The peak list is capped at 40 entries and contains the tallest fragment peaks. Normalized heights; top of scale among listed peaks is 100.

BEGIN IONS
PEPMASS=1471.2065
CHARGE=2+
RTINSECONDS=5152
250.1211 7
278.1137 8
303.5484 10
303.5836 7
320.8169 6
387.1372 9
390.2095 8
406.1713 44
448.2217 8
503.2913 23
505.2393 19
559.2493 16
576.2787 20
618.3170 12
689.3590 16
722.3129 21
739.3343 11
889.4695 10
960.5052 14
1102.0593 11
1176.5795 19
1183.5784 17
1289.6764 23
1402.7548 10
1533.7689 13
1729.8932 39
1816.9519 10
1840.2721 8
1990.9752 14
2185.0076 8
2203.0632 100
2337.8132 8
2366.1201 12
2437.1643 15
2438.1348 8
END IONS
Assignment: NYQVAYPDC(+71.04)SPVMILSEASLADLNTR, probability 99%
Chemical formula: C127H201N33O43S2; Theoretical neutral mass: 2940.3997 Da; Precursor mass error: -0.4 ppm; Explained intensity: 88%; Source protein: Mitochondrial amidoxime reducing component 2 (MTARC2, Q1LZH1); Location: 201-226
Peaks accounted for: 250.1211: a2; 278.1137: b2; 390.2095: y3; 406.1713: b3; 503.2913: y4; 505.2393: b4; 559.2493: b5-NH3; 576.2787: b5; 618.3170: y5; 689.3590: y6; 722.3129: b6-NH3; 739.3343: b6; 889.4695: y8; 960.5052: y9; 1102.0593: y20++; 1176.5795: y11; 1183.5784: y21++; 1289.6764: y12; 1402.7548: y13; 1533.7689: y14; 1729.8932: y16; 1816.9519: y17; 1990.9752: y18; 2203.0632: y20; 2366.1201: y21; 2437.1643: y22

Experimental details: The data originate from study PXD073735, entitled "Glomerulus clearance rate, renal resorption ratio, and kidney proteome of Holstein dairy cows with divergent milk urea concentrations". The sample originates from Bos taurus. Recorded for this sample: strain: German Holstein; material: kidney cortex and medulla; medium: total mixed ration, 15% crude protein. Enzyme used for proteolysis: trypsin. What were the spectra measured on? Q Exactive HF.